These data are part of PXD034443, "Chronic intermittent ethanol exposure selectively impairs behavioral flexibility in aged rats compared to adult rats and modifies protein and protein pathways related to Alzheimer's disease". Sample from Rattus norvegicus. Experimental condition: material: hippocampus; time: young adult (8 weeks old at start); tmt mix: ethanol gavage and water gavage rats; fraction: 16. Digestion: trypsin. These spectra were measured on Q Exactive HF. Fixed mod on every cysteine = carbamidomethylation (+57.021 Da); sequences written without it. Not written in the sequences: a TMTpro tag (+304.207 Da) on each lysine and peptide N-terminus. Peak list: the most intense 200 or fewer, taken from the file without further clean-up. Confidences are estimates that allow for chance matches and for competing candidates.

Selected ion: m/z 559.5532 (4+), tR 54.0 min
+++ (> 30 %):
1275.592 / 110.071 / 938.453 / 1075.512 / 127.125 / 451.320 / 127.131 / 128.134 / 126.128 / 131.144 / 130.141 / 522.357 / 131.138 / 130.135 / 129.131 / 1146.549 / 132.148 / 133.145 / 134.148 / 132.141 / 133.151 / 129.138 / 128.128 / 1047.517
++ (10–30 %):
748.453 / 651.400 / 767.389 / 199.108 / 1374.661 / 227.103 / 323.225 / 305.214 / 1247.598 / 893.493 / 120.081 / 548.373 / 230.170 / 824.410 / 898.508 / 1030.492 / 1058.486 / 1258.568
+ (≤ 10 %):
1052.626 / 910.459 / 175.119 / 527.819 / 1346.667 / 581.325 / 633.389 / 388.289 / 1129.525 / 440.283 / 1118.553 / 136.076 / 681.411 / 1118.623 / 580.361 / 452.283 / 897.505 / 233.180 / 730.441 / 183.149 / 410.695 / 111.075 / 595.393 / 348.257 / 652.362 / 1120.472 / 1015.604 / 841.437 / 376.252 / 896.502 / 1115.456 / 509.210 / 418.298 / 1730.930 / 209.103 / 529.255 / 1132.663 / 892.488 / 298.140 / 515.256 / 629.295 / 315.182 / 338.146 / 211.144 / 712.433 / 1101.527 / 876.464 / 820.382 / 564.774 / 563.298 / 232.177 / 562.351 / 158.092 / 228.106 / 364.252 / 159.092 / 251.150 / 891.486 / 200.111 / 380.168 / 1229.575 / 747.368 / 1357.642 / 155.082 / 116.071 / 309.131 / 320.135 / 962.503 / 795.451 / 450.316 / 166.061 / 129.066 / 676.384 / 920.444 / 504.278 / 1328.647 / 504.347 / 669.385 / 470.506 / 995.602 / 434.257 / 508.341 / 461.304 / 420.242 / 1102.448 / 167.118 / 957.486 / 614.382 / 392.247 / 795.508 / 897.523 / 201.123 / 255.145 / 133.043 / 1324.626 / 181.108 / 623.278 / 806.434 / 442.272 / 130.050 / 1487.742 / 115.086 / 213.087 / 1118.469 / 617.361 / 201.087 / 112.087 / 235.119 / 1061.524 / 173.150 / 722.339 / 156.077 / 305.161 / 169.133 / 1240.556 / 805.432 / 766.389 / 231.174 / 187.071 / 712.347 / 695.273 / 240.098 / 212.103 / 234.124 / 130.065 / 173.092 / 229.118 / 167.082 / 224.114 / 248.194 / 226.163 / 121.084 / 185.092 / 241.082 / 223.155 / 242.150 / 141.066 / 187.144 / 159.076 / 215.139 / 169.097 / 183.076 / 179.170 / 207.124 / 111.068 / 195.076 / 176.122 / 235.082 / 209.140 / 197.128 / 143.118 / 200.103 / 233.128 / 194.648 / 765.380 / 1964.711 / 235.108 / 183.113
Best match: FEAN[+0.9840]GNHAEVIPEAK
ID confidence: almost certain, 99%
Mass error: +0.4 ppm | Explained intensity: 82% | Cleavages seen: 14 of 14 | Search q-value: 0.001
Fragment matches: 451.320 [y1 +K]; 226.163 [y1(2+)]; 522.357 [y2 +A]; 651.400 [y3 +E]; 748.453 [y4 +P]; 452.283 [b1 +F]; 581.325 [b2 +E]; 652.362 [b3 +A]; 767.389 [b4 +N[+0.9840]]; 824.410 [b5 +G]; 938.453 [b6 +N]; 1075.512 [b7 +H]; 1146.549 [b8 +A]; 1275.592 [b9 +E]; 1374.661 [b10 +V]; 1487.742 [b11 +I]; 504.347 [y2-H2O]; 633.389 [y3-H2O]; 730.441 [y4-H2O]; 920.444 [b6-H2O]; 1058.486 [b7-NH3]; 529.255 [b7-H2O(2+)]; 1129.525 [b8-NH3]; 564.774 [b8-H2O(2+)]; 1258.568 [b9-NH3]; 629.295 [b9-H2O(2+)]; 1357.642 [b10-NH3]; 910.459 [a6]; 1047.517 [a7]; 1118.553 [a8]; 1247.598 [a9]; 1346.667 [a10]; 159.076 [int AN[+0.9840]-CO]; 173.092 [int EA-CO]; 181.108 [int HA-CO]; 183.076 [int EA-H2O]; 183.149 [int IP-CO]; 187.071 [int AN[+0.9840]]; 199.108 [int PE-CO]; 201.087 [int EA]; 201.123 [int EV-CO]; 209.103 [int HA]; 211.144 [int IP]; 227.103 [int PE]; 229.118 [int EV]; 298.140 [int PEA]; 309.131 [int GNH]; 320.135 [int HAE-H2O]; 338.146 [int HAE]; 380.168 [int GNHA]; 110.071 [imm. H]; 120.081 [imm. F]; 305.214 [cleaved tag]; 126.128 [tag reporter]; 127.125 [tag reporter]; 127.131 [tag reporter]; 128.128 [tag reporter]; 128.134 [tag reporter]; 129.131 [tag reporter]; 129.138 [tag reporter]; 130.135 [tag reporter]; 130.141 [tag reporter]; 131.138 [tag reporter]; 131.144 [tag reporter]; 132.141 [tag reporter]; 132.148 [tag reporter]; 133.145 [tag reporter]; 133.151 [tag reporter]; 134.148 [tag reporter]; 111.075 [imm. H M+1]; 121.084 [imm. F M+1]; 200.111 [int PE-CO M+1]; 228.106 [int PE M+1]